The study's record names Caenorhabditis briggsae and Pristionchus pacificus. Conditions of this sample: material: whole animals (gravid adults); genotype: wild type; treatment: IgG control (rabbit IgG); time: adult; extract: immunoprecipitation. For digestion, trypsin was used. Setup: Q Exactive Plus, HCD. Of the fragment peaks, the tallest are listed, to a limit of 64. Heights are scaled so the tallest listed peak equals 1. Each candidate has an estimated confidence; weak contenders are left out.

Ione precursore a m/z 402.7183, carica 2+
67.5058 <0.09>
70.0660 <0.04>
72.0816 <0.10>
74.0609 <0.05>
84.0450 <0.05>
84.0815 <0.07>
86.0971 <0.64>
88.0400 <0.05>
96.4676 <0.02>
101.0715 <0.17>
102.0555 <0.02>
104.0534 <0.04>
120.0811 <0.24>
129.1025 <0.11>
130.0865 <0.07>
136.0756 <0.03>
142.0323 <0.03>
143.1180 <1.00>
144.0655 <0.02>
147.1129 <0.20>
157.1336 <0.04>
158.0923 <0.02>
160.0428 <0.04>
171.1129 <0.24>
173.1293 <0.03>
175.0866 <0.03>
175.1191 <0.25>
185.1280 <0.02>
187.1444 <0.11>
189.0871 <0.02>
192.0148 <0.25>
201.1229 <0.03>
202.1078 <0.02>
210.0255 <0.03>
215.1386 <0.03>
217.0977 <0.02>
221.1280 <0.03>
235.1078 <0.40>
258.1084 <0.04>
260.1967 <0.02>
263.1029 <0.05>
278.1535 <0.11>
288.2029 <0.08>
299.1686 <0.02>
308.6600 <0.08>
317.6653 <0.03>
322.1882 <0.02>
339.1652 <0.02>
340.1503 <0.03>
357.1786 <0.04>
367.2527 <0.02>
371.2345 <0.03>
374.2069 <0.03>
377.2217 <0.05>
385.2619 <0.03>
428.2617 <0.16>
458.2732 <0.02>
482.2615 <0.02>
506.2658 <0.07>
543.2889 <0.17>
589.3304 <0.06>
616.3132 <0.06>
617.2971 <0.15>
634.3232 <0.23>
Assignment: GLQEVMK (99%)
PTMs: none
Chemical formula: C34H61N9O11S
Theoretical neutral mass: 803.4211 Da
Precursor mass error: +1.1 ppm
Explained intensity: 58%
Protein match: Cct-6 (WBGene00281866, A0A8R1Z1A9)
Residues: 29-35
Residues whose order the peaks leave open: none
Interpreted peaks:
72.0816	imm. V
84.0450	imm. E-18
84.0815	imm. K-17
86.0971	imm. L/I
101.0715	imm. Q
102.0555	imm. E
104.0534	imm. M
129.1025	y1-18
130.0865	y1-17
143.1180	a2
147.1129	y1
171.1129	b2
258.1084	internal-QE
278.1535	y2
299.1686	b3
308.6600	y5-18^2
317.6653	y5^2
339.1652	internal-QEV-18
357.1786	internal-QEV
374.2069	y6^2
377.2217	y3
506.2658	y4
616.3132	y5-18
617.2971	y5-17
634.3232	y5